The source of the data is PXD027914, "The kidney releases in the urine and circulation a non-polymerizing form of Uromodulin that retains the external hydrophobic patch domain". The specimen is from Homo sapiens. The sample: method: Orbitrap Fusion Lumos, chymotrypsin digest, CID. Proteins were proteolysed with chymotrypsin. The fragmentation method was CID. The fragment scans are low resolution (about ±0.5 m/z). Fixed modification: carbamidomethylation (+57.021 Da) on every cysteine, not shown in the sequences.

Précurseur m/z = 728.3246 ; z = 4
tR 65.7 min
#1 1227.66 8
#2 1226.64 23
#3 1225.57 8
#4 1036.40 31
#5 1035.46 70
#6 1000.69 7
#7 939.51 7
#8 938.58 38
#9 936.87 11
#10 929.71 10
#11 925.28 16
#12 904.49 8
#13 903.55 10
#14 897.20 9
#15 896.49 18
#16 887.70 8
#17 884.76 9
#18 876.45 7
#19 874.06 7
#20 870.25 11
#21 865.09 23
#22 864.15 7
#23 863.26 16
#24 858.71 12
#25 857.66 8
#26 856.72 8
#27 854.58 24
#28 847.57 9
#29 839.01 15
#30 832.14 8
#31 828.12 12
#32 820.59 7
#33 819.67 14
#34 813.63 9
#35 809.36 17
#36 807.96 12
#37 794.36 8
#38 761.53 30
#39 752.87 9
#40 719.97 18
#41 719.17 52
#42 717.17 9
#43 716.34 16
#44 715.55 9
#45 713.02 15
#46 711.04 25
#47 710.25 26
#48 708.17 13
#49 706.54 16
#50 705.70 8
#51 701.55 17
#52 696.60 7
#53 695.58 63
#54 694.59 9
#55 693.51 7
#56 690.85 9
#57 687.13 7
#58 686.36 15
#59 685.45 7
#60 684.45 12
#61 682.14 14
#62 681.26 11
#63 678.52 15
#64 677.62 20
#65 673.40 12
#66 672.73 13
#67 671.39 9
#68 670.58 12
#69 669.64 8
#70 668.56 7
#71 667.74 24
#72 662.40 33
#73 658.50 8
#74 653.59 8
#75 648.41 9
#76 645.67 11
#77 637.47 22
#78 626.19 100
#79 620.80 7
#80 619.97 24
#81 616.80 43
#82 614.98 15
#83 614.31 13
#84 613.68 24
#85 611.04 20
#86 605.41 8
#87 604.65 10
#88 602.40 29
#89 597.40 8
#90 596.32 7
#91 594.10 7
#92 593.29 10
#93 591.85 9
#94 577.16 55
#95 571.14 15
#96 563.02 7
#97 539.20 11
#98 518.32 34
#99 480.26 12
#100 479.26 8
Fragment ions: 809.36 y6 | 938.58 y7 | 1035.46 y8 | 518.32 y8++ | 761.53 y12++ | 865.09 b15++ | 577.16 b15+++ | 626.19 b16+++ | 596.32 b6-NH3 | 695.58 y5 or b12++ | 854.58 y13++ or a8 | 939.51 y7 13C | 1036.40 y8 13C
Potential peptides:
1. HSDN[Deamidated]GTIRSPHWPQNFPENSRCSW, probability 80%
Precursor neutral mass: 2909.269 Da